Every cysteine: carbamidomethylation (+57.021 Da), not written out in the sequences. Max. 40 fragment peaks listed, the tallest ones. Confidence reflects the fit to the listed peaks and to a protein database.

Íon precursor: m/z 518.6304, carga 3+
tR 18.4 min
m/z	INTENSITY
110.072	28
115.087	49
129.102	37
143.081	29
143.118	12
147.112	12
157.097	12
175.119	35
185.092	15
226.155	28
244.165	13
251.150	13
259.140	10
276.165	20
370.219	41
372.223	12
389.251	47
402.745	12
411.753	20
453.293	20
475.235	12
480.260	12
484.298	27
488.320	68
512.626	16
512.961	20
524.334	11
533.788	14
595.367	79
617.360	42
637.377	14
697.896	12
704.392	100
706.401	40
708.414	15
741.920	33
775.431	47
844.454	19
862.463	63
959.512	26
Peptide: AAARPKPSASEVLTR [0.99]
PTMs: none; Bonds covered: 12 of 14; Observed mass: 1552.869 Da
Peak labels: 175.119: y1; 276.165: y2; 389.251: y3; 488.320: y4; 617.360: y5; 704.392: y6; 775.431: y7; 862.463: y8; 959.512: y9; 480.260: y9++; 706.401: y13++; 741.920: y14++; 143.081: b2; 370.219: b4; 595.367: b6; 533.788: b11++; 259.140: y2-NH3; 372.223: y3-NH3; 844.454: y8-H2O; 697.896: y13-NH3++; 115.087: a2; 512.626: parent-H2O+++; 157.097: int PS-CO; 185.092: int PS; 226.155: int PK; 453.293: int ARPK; 512.961: parent-H2O+++ isotope

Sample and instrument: Sample details: run type: standard. Fragmentation method: HCD. These are synthetic peptides, not a digest.